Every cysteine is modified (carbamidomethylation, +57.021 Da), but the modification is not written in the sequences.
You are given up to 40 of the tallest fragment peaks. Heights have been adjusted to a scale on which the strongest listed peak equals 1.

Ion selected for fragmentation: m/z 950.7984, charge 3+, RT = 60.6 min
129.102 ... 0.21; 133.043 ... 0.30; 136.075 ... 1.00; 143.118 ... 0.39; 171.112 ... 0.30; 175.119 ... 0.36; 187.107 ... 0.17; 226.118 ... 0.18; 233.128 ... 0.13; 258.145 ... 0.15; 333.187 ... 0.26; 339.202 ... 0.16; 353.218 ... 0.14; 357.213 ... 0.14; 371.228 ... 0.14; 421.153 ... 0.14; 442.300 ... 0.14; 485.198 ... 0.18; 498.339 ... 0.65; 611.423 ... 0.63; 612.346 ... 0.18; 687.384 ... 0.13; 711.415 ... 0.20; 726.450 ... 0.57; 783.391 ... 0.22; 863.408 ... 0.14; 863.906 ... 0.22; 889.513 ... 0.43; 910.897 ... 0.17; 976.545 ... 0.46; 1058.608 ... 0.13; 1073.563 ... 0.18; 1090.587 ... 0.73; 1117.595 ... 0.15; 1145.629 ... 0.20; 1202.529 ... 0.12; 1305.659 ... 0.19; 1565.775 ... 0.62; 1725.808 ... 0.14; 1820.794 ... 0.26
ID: VSLGLYYESLCPYCSSFIVNHLTK
Match confidence: 90%
Also possible: none
Modified residues: only the fixed ones
Theoretical neutral mass: 2849.3768 Da
Precursor mass error: -1.2 ppm
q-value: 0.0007
Order taken from the database: V1-S2, L3-G4, L5-L10, P12-Y13, S15-I18, N20-K24
Fragment assignments: 129.102 y(1)-H2O | 133.043 immonium C(cam) | 136.075 immonium Y | 187.107 b(2) | 258.145 internal SLG | 339.202 b(4)-H2O | 357.213 b(4) | 371.228 internal SLGL | 421.153 internal CPY | 612.346 y(5) | 711.415 y(6) | 783.391 y(13)++ | 863.408 y(14)++ | 863.906 y(14)++ iso1 | 1145.629 y(10) | 1305.659 y(11) | 1565.775 y(13) | 1725.808 y(14)

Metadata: Sample conditions: organism: Brassica napus; material: rapeseed protein isolate; extract: alkaline extraction, acid precipitation, soluble at pH 7.2, ultrafiltration 3 kDa. Digestion protease: trypsin. Data were collected with HCD fragmentation on Orbitrap Exploris 480.